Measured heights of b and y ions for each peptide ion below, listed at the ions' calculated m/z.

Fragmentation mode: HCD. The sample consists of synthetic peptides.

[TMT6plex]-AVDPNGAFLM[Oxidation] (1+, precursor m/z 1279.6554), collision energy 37
    166.053 <2.0> [y1]
    279.137 <2.0> [y2]
    301.207 <23.0> [b1]
    400.276 <16.0> [b2]
    515.303 <100.0> [b3]
    612.355 <2.0> [b4]
    726.398 <6.0> [b5]
    783.420 <11.0> [b6]
    854.457 <15.0> [b7]
    1001.525 <9.0> [b8]
    1114.609 <2.0> [b9]

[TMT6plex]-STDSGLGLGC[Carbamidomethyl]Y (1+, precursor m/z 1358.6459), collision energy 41
    317.202 <27.0> [b1]
    342.112 <4.0> [y2]
    418.250 <12.0> [b2]
    533.277 <100.0> [b3]
    620.309 <39.0> [b4]
    677.330 <63.0> [b5]
    790.414 <19.0> [b6]
    847.436 <26.0> [b7]
    960.520 <2.0> [b8]

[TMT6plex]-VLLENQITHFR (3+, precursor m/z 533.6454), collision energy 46
    175.119 <26.0> [y1]
    230.127 <8.0> [y3^2]
    280.651 <2.0> [y4^2]
    322.187 <19.0> [y2]
    329.239 <67.0> [b1]
    442.323 <100.0> [b2]
    459.246 <15.0> [y3]
    555.407 <50.0> [b3]
    560.294 <34.0> [y4]
    673.378 <11.0> [y5]
    684.449 <29.0> [b4]
    798.492 <9.0> [b5]
    801.437 <2.0> [y6]
    915.480 <2.0> [y7]
    926.551 <2.0> [b6]

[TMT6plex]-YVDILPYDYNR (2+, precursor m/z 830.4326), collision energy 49
    175.119 <35.0> [y1]
    289.162 <5.0> [y2]
    393.234 <34.0> [b1]
    452.225 <37.0> [y3]
    492.302 <11.0> [b2]
    567.252 <2.0> [y4]
    607.329 <100.0> [b3]
    720.413 <16.0> [b4]
    827.368 <5.0> [y6]
    833.497 <3.0> [b5]
    1053.536 <3.0> [y8]

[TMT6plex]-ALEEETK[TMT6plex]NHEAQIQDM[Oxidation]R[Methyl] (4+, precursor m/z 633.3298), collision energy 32
    189.135 <4.0> [y1]
    290.131 <1.0> [y4^2]
    301.207 <2.0> [b1]
    336.170 <44.0> [y2]
    346.673 <2.0> [y5^2]
    410.703 <1.0> [y6^2]
    414.291 <3.0> [b2]
    451.197 <7.0> [y3]
    504.280 <41.0> [b9^3]
    543.334 <8.0> [b3]
    547.295 <100.0> [b10^3]
    570.974 <59.0> [b11^3]
    579.255 <27.0> [y4]
    613.660 <72.0> [b12^3]
    620.314 <4.0> [y13^3]
    630.366 <20.0> [b7^2]
    651.354 <20.0> [b13^3]
    663.328 <1.0> [y14^3]
    672.377 <8.0> [b4]
    687.387 <51.0> [b8^2]
    692.340 <17.0> [y5]
    694.041 <8.0> [b14^3]
    732.383 <44.0> [b15^3]
    755.917 <15.0> [b9^2]
    781.395 <1.0> [b16^3]
    801.419 <6.0> [b5]
    855.957 <8.0> [b11^2]
    891.435 <20.0> [y7]
    902.467 <1.0> [b6]
    919.986 <5.0> [b12^2]
    976.528 <1.0> [b13^2]
    1020.478 <8.0> [y8]

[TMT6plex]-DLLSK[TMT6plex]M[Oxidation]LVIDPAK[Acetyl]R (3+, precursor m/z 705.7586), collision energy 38
    175.119 <12.0> [y1]
    345.197 <9.0> [b1]
    458.281 <5.0> [b2]
    508.331 <8.0> [b5^2]
    513.314 <100.0> [y4]
    571.365 <4.0> [b3]
    581.849 <2.0> [b6^2]
    628.341 <1.0> [y5]
    638.391 <3.0> [b7^2]
    658.397 <2.0> [b4]
    687.925 <3.0> [b8^2]
    741.425 <2.0> [y6]
    744.467 <1.0> [b9^2]
    801.981 <7.0> [b10^2]
    840.494 <1.0> [y7]
    953.578 <1.0> [y8]

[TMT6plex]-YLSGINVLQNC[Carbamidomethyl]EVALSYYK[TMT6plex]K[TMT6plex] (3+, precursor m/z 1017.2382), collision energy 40
    367.270 <1.0> [y2^2]
    376.276 <23.0> [y1]
    393.234 <28.0> [b1]
    448.802 <2.0> [y3^2]
    506.318 <21.0> [b2]
    530.334 <4.0> [y4^2]
    573.850 <6.0> [y5^2]
    593.350 <18.0> [b3]
    630.392 <5.0> [y6^2]
    650.371 <50.0> [b4]
    665.910 <5.0> [y7^2]
    715.445 <2.0> [y8^2]
    733.534 <14.0> [y2]
    763.455 <41.0> [b5]
    877.498 <100.0> [b6]
    896.597 <16.0> [y3]
    976.567 <50.0> [b7]
    1059.660 <13.0> [y4]
    1089.651 <25.0> [b8]
    1146.692 <26.0> [y5]
    1200.672 <2.0> [y16^2]
    1217.709 <7.0> [b9]
    1259.776 <13.0> [y6]
    1330.813 <15.0> [y7]
    1429.882 <5.0> [y8]
    1558.925 <2.0> [y9]
    1718.955 <1.0> [y10]

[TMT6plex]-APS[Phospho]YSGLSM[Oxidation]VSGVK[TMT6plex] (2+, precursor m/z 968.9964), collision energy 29
    301.207 <100.0> [b1]
    376.276 <45.0> [y1]
    398.260 <3.0> [b2]
    475.344 <7.0> [y2]
    532.366 <16.0> [y3]
    565.258 <2.0> [b3]
    619.398 <22.0> [y4]
    718.466 <7.0> [y5]
    728.322 <2.0> [b4]
    815.354 <2.0> [b5]
    818.896 <5.0> [y13^2]
    865.501 <4.0> [y6]
    952.534 <8.0> [y7]
    985.459 <3.0> [b7]
    1065.618 <2.0> [y8]
    1122.639 <6.0> [y9]
    1209.671 <4.0> [y10]
    1372.734 <5.0> [y11]
    1561.717 <2.0> [b13]
    1636.786 <2.0> [y13]

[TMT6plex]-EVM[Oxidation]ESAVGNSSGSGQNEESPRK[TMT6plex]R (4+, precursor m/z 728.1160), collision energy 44
    175.119 <31.0> [y1]
    359.213 <45.0> [b1]
    393.269 <4.0> [y4^2]
    436.785 <13.0> [y5^2]
    458.281 <100.0> [b2]
    501.306 <7.0> [y6^2]
    532.377 <5.0> [y2]
    565.828 <3.0> [y7^2]
    605.317 <46.0> [b3]
    622.849 <6.0> [y8^2]
    715.389 <6.0> [y10^2]
    734.359 <32.0> [b4]
    758.905 <7.0> [y11^2]
    785.531 <3.0> [y4]
    787.416 <20.0> [y12^2]
    821.391 <36.0> [b5]
    830.932 <12.0> [y13^2]
    872.563 <4.0> [y5]
    874.448 <20.0> [y14^2]
    892.428 <35.0> [b6]
    931.469 <7.0> [y15^2]
    959.980 <12.0> [y16^2]
    1009.514 <3.0> [y17^2]
    1048.518 <4.0> [b8]

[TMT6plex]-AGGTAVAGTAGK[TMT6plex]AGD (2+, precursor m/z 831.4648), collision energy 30
    301.207 <45.0> [b1]
    358.229 <15.0> [b2]
    415.250 <18.0> [b3]
    516.298 <33.0> [b4]
    587.335 <53.0> [b5]
    619.361 <11.0> [y4]
    676.383 <38.0> [y5]
    686.403 <82.0> [b6]
    700.917 <100.0> [b12^2]
    736.435 <86.0> [b13^2]
    747.420 <27.0> [y6]
    757.441 <54.0> [b7]
    764.946 <60.0> [b14^2]
    814.462 <16.0> [b8]
    848.468 <16.0> [y7]
    905.489 <57.0> [y8]
    915.510 <17.0> [b9]
    976.526 <62.0> [y9]
    986.547 <15.0> [b10]
    1043.568 <5.0> [b11]
    1075.594 <25.0> [y10]
    1146.632 <15.0> [y11]
    1247.679 <6.0> [y12]
    1304.701 <6.0> [y13]
    1361.722 <21.0> [y14]

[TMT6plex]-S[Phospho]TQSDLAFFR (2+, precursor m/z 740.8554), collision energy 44
    175.119 <100.0> [y1]
    322.187 <18.0> [y2]
    397.169 <10.0> [b1]
    469.256 <12.0> [y3]
    498.216 <4.0> [b2]
    540.293 <17.0> [y4]
    626.275 <4.0> [b3]
    653.377 <81.0> [y5]
    768.404 <8.0> [y6]
    828.334 <14.0> [b5]
    855.436 <6.0> [y7]
    983.495 <3.0> [y8]
    1084.542 <5.0> [y9]

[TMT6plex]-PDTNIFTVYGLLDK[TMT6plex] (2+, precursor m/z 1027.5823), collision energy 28
    376.276 <100.0> [y1]
    442.250 <55.6> [b2]
    491.303 <22.2> [y2]
    604.387 <11.1> [y3]
    657.341 <11.1> [b4]
    770.425 <22.2> [b5]
    774.492 <11.1> [y5]
    917.493 <11.1> [b6]
    937.556 <22.2> [y6]
    1117.609 <11.1> [b8]